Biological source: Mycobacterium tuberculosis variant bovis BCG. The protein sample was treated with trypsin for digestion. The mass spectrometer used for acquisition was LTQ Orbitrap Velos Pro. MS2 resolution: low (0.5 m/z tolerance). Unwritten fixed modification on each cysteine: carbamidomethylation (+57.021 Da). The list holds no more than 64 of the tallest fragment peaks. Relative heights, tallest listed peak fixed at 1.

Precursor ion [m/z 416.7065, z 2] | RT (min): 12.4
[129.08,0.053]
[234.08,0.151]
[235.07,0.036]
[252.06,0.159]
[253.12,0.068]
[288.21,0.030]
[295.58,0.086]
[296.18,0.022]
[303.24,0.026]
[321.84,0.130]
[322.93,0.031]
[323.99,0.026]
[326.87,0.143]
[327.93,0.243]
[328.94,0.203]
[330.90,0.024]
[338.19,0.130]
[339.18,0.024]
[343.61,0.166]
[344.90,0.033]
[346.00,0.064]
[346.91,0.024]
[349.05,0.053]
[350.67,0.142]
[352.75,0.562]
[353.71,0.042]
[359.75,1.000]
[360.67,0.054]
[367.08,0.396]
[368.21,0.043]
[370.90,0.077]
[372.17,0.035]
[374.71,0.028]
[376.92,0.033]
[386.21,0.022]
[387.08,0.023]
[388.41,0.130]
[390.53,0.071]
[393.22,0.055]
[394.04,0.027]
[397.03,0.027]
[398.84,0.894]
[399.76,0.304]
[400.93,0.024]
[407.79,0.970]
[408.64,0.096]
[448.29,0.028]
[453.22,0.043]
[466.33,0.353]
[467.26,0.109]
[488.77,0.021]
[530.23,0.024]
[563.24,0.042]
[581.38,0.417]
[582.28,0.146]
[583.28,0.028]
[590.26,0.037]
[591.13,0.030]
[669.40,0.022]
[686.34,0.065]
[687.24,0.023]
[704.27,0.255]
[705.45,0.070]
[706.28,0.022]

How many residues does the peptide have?
Residues: 7.

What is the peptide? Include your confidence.
GGHDYRK, probability 0.99

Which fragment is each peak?
359.75 (y5++) | 407.79 (precursor-H2O++) | 581.38 (y4+) | 367.08 (b4+) | 466.33 (y3+) | 343.61 (b6++) | 252.06 (b3+) | 234.08 (b3-H2O+) | 582.28 (y4+ 13C) | 388.41 (y6++) | 467.26 (y3+ 13C) | 686.34 (b6+) | 129.08 (y1-H2O+) | 349.05 (b4-H2O+) | 368.21 (b4+ 13C) | 563.24 (y4-H2O+) | 448.29 (y3-H2O+) | 303.24 (y2+) | 530.23 (b5+) | 687.24 (b6+ 13C)

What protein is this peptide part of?
Pyruvate dehydrogenase E1 component (aceE, P9WIS9), residues 392 to 398.

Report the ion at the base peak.
The peak at m/z 359.75 is y5++: the last 5 residues (HDYRK), charge 2+.

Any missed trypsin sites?
n = 1; after R6.

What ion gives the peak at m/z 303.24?
m/z 303.24 is y2+: the last 2 residues (RK), charge 1+.